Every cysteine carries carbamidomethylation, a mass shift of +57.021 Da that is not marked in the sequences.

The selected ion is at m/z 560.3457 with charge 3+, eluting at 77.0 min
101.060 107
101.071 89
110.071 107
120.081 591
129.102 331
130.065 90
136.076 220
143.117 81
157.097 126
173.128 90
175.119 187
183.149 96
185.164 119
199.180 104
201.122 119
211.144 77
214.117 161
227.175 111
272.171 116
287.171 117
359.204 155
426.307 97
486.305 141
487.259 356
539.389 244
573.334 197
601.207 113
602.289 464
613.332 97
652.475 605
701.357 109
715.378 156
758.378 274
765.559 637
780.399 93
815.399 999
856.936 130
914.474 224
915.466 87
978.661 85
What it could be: {"KALLLLLVGGVDQSPR": "99%"}
Calculated monoisotopic mass: 1678.0141 Da | Error: +0.7 ppm | Explained intensity: 66% | Bond coverage: 12 of 15 | Protein: DNA replication licensing factor MCM7 (MCM7, P33993) | Protein positions: 352-367 | Taxon: Homo sapiens
Assigned peaks:
m/z 175.119: y1
m/z 272.171: y2
m/z 359.204: y3
m/z 487.259: y4
m/z 602.289: y5
m/z 701.357: y6
m/z 758.378: y7
m/z 815.399: y8
m/z 914.474: y9
m/z 426.307: b4
m/z 539.389: b5
m/z 652.475: b6
m/z 765.559: b7
m/z 978.661: b10
m/z 129.102: internal-VG-CO
m/z 157.097: internal-VG
m/z 199.180: internal-LL-CO
m/z 214.117: internal-VGG
m/z 227.175: internal-LL
m/z 101.071: imm(Q)

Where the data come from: The origin of the sample is Homo sapiens. The sample: extract: K-GG peptide immunoprecipitation; dose: 10 mg protein input. Peptides were produced with trypsin as the protease. Fragmentation technique: HCD.